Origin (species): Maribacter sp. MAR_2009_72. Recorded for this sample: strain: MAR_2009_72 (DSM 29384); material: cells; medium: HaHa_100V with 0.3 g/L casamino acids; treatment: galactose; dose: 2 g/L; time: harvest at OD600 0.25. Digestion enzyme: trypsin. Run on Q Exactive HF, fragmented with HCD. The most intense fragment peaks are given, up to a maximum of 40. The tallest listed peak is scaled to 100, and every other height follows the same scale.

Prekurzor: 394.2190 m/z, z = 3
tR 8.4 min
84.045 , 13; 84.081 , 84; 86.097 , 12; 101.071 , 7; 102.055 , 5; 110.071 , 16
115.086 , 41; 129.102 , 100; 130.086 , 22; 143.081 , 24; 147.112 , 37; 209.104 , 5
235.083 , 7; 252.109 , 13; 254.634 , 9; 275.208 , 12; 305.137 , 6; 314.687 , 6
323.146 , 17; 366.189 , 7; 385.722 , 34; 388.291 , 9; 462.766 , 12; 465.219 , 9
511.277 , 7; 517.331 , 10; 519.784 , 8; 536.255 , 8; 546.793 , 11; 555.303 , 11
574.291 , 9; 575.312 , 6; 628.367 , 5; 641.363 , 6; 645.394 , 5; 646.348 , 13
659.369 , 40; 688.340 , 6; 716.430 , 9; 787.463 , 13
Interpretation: AANHAAQELKK, 99%
Modified residues: none
Mass error: -0.7 ppm
Explained intensity: 84%
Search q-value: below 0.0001
Neutral mass: 1179.635 Da
Residues whose order the peaks leave open: none
Fragment matches: 147.112 [y1], 275.208 [y2], 388.291 [y3], 517.331 [y4], 645.394 [y5], 716.430 [y6], 787.463 [y7], 462.766 [y8²⁺], 519.784 [y9²⁺], 555.303 [y10²⁺], 143.081 [b2], 465.219 [b5], 536.255 [b6], 129.102 [y1-H2O], 130.086 [y1-NH3], 628.367 [y5-NH3], 314.687 [y5-NH3²⁺], 385.722 [y7-NH3²⁺], 511.277 [y9-NH3²⁺], 546.793 [y10-NH3²⁺], 115.086 [a2], 209.104 [int(HA)], 252.109 [int(NH)], 323.146 [int(ANH)], 84.045 [imm(E-H2O)], 84.081 [imm(K-NH3)], 86.097 [imm(L/I)], 101.071 [imm(Q)], 102.055 [imm(E)], 110.071 [imm(H)]